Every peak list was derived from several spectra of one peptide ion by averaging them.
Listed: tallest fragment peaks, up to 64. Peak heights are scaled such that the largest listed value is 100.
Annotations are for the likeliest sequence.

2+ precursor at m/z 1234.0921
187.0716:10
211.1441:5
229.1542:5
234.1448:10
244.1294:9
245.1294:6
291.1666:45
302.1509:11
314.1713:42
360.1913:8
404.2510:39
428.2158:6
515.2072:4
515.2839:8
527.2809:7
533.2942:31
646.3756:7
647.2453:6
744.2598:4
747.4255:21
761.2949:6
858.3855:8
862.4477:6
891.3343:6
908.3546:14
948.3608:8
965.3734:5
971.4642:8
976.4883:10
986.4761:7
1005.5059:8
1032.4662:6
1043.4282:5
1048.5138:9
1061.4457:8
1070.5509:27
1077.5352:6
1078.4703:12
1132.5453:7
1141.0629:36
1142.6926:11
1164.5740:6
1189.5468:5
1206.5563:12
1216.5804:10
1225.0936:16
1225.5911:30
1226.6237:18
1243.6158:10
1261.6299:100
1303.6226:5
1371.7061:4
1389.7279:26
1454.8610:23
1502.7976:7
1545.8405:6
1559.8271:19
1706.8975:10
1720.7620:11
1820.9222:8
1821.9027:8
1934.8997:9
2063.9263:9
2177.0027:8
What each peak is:
ion	m/z
y2	234.1448
y3	291.1666
y4	404.2510
y5	533.2942
y6	646.3756
y7	747.4255
y8	862.4477
y9	976.4883
y10	1077.5352
y11	1164.5740
y12	1261.6299
y13	1389.7279
y14	1502.7976
y15	1559.8271
y16	1706.8975
y17	1820.9222
y20^2	1048.5138
y22^2	1141.0629
b2	187.0716
b7	647.2453
b8	761.2949
b9	908.3546
b10	965.3734
b11	1078.4703
b12	1206.5563
b13	1303.6226
b17	1720.7620
b19	1934.8997
b20	2063.9263
b20^2	1032.4662
b21	2177.0027
y5-18	515.2839
y12-18	1243.6158
y13-18	1371.7061
y22-17^2	1132.5453
b8-17	744.2598
b9-17	891.3343
b10-17	948.3608
b11-17	1061.4457
b12-17	1189.5468
prec-18^2	1225.0936
prec-17^2	1225.5911
internal-PSTND	515.2072
y17+i	1821.9027
Best hit: ADGQSGMNFGLKPSTNDTIEIGSK (99%)
Modifications: none | Elemental formula: C103H167N29O39S | Explained intensity: 73% | Cleavages seen: 18 of 23

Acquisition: Organism: Escherichia coli. The fragmentation method was HCD.